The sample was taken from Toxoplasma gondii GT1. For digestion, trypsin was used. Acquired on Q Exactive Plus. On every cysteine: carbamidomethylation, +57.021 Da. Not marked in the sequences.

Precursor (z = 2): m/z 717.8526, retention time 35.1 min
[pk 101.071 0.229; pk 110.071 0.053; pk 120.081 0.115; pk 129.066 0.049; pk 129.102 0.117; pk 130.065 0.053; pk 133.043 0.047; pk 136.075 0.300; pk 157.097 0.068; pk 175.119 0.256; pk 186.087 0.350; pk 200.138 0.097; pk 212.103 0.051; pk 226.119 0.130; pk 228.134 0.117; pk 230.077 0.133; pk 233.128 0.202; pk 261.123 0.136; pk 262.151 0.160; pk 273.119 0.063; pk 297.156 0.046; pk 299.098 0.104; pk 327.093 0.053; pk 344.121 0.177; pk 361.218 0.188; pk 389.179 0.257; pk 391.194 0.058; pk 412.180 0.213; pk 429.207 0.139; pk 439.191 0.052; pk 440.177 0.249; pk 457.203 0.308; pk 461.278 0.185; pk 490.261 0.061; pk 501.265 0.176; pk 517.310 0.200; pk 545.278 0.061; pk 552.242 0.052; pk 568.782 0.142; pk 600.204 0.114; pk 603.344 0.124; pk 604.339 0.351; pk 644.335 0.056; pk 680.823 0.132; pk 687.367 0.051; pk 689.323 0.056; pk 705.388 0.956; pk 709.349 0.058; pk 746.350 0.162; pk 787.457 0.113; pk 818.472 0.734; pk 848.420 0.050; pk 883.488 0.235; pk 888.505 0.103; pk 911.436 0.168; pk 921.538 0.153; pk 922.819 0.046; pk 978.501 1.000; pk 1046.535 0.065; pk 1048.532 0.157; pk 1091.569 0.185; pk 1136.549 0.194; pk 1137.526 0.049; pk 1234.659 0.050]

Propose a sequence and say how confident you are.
{"GGDNLCITSGVVSR": "99%"}

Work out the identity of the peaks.
129.102  GV-CO internal
133.043  Imm-C(cam)
157.097  GV internal
175.119  y1
200.138  NL-CO internal
228.134  NL internal
230.077  b3
262.151  y2
327.093  b4-NH3
344.121  b4
361.218  y3
429.207  a5
439.191  b5-H2O
440.177  b5-NH3
457.203  b5
517.310  y5
600.204  b6-NH3
604.339  y6
680.823  y13-NH3++
705.388  y7
818.472  y8
978.501  y9

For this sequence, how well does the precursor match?
Calc. m/z 717.8539, error -1.8 ppm.

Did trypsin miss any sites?
None were missed.

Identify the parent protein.
Serine protease (TGGT1_290840, S7W4F3), residues 529 to 542.

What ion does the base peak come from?
Ion: y9. m/z: 978.501. Corresponds to the last 9 residues (CITSGVVSR), charge 1+.